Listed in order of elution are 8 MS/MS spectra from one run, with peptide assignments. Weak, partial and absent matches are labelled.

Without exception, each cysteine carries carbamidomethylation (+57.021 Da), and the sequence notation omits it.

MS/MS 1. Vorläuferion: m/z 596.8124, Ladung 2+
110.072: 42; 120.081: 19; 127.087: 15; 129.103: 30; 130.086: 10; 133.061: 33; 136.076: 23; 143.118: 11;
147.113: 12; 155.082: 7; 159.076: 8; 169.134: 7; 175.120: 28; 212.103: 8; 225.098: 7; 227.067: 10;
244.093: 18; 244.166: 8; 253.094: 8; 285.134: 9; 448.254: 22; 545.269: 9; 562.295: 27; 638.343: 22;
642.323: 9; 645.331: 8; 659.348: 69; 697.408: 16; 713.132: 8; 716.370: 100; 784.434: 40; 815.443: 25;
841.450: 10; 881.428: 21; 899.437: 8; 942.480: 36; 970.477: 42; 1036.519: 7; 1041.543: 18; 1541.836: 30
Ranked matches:
1. GVDHSFIVYR - 90%
Modifications: none; Molecular formula: C55H81N15O15; Cleavages seen: 4 of 9; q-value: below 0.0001; From protein: 4Fe-4S ferredoxin-type domain-containing protein (HMPREF9195_02062, A0AA87TFS3); Protein positions: 689-698; Neutral mass: 1191.610 Da; Order taken from the database: G1-V2, D3-H4, F6-Y9
Peak identities: 110.072 is immonium H | 120.081 is immonium F | 129.103 is a(2) | 136.076 is immonium Y | 175.120 is y(1) | 697.408 is y(5) | 784.434 is y(6) | 1036.519 is y(8)

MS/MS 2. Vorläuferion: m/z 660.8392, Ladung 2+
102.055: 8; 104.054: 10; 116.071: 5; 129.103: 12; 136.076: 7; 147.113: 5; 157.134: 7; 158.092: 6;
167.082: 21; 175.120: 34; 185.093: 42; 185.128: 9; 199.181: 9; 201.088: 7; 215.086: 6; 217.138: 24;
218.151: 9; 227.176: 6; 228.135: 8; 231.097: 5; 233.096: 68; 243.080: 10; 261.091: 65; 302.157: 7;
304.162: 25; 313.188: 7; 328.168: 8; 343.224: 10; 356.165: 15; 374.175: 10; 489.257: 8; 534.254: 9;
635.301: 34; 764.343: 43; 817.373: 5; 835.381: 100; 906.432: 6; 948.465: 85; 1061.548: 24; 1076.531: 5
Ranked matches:
1. MLGLCLDKGDAK - 90%
Modifications: only the fixed ones; Molecular formula: C55H97N15O18S2; Cleavages seen: 5 of 11; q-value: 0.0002; From protein: Flavodoxin (HMPREF9195_00100, A0AA87TG06); Protein positions: 135-146; Neutral mass: 1319.664 Da; Order taken from the database: M1-L2, C5-D10
Peak identities: 104.054 is immonium M | 129.103 is y(1)-H2O | 147.113 is y(1) | 217.138 is a(2) | 218.151 is y(2) | 302.157 is b(3) | 906.432 is y(8) | 1076.531 is y(10)
Further peaks fit a co-eluting peptide: EMILAETTEER, 2+, precursor 661.32. Ions: 175.120 is y(1) | 261.091 is b(2) | 304.162 is y(2) | 374.175 is b(3) | 534.254 is y(4) | 635.301 is y(5) | 764.343 is y(6) | 835.381 is y(7) | 948.465 is y(8) | 1061.548 is y(9)

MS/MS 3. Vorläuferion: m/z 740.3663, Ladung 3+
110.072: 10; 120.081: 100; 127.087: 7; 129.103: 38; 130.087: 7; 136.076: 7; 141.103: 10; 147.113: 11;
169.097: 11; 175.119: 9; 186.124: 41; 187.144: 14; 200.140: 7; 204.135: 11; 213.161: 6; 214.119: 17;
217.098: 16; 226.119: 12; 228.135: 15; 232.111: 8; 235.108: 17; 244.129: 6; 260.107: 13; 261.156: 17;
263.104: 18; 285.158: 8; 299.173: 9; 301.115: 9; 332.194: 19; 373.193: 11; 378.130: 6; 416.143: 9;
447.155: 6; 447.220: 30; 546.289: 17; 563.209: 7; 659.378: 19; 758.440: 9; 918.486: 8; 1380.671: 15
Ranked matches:
1. NVALNLVSEKDSGGHFTMDGK - 60%
Neutral mass: 2218.077 Da
Peak identities: 110.072 is immonium H | 120.081 is immonium F | 129.103 is y(1)-H2O | 130.087 is y(1)-NH3 | 147.113 is y(1) | 186.124 is a(2) | 204.135 is y(2) | 214.119 is b(2) | 285.158 is b(3) | 299.173 is internal-ALN
Further peaks fit a co-eluting peptide: FDDNACVLVDANK, 2+, precursor 740.84. Ions: 261.156 is y(2) | 263.104 is b(2) | 332.194 is y(3) | 378.130 is b(3) | 447.220 is y(4) | 546.289 is y(5) | 563.209 is b(5) | 758.440 is y(7)

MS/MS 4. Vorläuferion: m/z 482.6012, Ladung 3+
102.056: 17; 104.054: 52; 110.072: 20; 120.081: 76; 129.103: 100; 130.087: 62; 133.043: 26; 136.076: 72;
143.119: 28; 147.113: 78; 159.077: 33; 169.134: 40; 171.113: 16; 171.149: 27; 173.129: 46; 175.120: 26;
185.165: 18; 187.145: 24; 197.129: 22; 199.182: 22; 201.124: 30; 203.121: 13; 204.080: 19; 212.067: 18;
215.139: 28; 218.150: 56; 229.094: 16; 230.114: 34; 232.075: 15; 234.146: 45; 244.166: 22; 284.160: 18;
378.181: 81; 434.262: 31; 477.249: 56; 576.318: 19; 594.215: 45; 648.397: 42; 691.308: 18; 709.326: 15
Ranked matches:
1. TGAVEGSPVTLSLSK - 90%
Modifications: none; Molecular formula: C62H108N16O23; Cleavages seen: 6 of 14; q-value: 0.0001; From protein: S-adenosyl-l-methionine hydroxide adenosyltransferase C-terminal domain-containing protein (HMPREF9195_00383, A0AA87TH62); Protein positions: 119-133; Neutral mass: 1444.782 Da; Order taken from the database: T1-G2, V4-V9, T10-L11, S12-L13
Peak identities: 102.056 is immonium E | 129.103 is y(1)-H2O | 130.087 is y(1)-NH3 | 147.113 is y(1) | 159.077 is b(2) | 230.114 is b(3) | 234.146 is y(2) | 284.160 is internal-SPV | 434.262 is y(4) | 648.397 is y(6)

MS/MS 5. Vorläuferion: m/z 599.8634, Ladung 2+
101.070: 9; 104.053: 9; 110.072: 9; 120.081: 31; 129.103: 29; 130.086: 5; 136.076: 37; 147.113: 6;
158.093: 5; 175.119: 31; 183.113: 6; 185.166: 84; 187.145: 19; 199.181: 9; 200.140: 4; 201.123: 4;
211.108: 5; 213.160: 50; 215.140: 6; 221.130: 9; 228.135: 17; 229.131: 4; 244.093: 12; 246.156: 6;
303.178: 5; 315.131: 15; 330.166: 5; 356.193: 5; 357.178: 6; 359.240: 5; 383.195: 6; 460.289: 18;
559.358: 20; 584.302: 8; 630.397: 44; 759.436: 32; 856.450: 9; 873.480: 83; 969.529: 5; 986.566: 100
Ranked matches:
1. IVINEAVTIAR - 99%
Modifications: none; Molecular formula: C53H95N15O16; Cleavages seen: 9 of 10; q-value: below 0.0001; From protein: Transcription antitermination protein NusB (nusB, A0AA87NNR1); Protein positions: 105-115; Neutral mass: 1197.712 Da; Order taken from the database: I1-V2
Peak identities: 158.093 is y(1)-NH3 | 175.119 is y(1) | 183.113 is internal-VT-H2O | 185.166 is a(2) | 187.145 is internal-TI-CO | 200.140 is internal-IN-CO | 201.123 is internal-VT | 213.160 is b(2) | 215.140 is internal-TI | 228.135 is internal-IN | 229.131 is y(2)-NH3 | 244.093 is internal-NE | 246.156 is y(2) | 315.131 is internal-NEA | 357.178 is internal-INE | 359.240 is y(3) | 460.289 is y(4) | 559.358 is y(5) | 630.397 is y(6) | 759.436 is y(7) | 856.450 is y(8)-NH3 | 873.480 is y(8) | 986.566 is y(9)

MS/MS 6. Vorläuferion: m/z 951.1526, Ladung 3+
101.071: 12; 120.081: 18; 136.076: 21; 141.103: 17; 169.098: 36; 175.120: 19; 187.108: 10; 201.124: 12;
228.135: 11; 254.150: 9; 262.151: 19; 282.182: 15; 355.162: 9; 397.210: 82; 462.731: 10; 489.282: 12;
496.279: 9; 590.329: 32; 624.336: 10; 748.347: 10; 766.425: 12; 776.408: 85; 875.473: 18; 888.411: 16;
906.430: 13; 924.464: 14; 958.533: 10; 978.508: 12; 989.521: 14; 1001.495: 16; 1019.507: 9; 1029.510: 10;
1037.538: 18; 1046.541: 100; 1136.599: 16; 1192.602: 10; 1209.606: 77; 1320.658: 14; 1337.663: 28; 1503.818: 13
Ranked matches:
1. FDNGSLLGTIPALDVQYGNVWTNISR with an M+1 precursor - 90%
Modifications: none; Molecular formula: C128H196N34O40; Cleavages seen: 10 of 25; Neutral mass: 2850.436 Da (M+1 peak); Order taken from the database: F1-V15, N23-I24
Peak identities: 101.071 is immonium Q | 120.081 is immonium F | 136.076 is immonium Y | 141.103 is internal-PA-CO | 169.098 is internal-PA | 175.120 is y(1) | 201.124 is internal-SL | 228.135 is internal-VQ | 262.151 is y(2) | 282.182 is internal-IPA | 397.210 is internal-PALD | 489.282 is y(4) | 496.279 is internal-PALDV | 590.329 is y(5) | 624.336 is internal-PALDVQ | 776.408 is y(6) | 875.473 is y(7) | 888.411 is b(9)-NH3 | 989.521 is y(8) | 1001.495 is b(10)-NH3 | 1029.510 is y(9)-NH3 | 1046.541 is y(9) | 1209.606 is y(10) | 1337.663 is y(11)

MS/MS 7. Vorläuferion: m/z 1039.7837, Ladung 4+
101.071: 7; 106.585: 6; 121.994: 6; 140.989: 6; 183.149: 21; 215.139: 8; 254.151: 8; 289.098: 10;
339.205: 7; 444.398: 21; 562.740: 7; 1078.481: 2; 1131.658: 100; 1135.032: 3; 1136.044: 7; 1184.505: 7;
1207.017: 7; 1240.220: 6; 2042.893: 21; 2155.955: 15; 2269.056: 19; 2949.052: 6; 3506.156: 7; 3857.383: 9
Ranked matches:
1. TLSEKDIADNDDLLHSCDIILCQLEIPIQTVLYAAR - 60%
Neutral mass: 4155.106 Da
Peak identities: 101.071 is immonium Q | 215.139 is b(2) | 289.098 is internal-CQ | 1078.481 is b(19)++ | 1131.658 is y(10) | 1135.032 is b(20)++ | 2042.893 is b(18) | 2155.955 is b(19) | 2269.056 is b(20)

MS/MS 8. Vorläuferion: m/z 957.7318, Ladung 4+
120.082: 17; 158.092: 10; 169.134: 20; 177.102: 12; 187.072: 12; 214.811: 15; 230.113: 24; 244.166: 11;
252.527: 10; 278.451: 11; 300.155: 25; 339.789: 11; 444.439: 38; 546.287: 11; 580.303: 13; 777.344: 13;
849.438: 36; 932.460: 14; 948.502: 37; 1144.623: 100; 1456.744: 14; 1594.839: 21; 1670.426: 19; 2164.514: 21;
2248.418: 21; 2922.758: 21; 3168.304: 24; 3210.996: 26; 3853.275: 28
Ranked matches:
1. EGLIYNGSFTQDSSQLTQLVESSAQPVVGFVAGGWR - 60%
Neutral mass: 3826.898 Da
Peak identities: 120.082 is immonium F | 158.092 is y(1)-NH3 | 187.072 is b(2) | 300.155 is b(3) | 546.287 is y(5) | 849.438 is y(8) | 948.502 is y(9) | 1144.623 is y(11)

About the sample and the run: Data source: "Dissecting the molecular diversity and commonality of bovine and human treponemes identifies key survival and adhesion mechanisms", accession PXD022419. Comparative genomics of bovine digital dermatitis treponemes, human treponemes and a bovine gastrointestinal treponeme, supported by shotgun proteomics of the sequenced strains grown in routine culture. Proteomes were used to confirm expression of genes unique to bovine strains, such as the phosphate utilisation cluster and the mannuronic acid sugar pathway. Recorded for this sample: material: cell pellet. The enzyme used for digestion was trypsin. MS used: Q Exactive.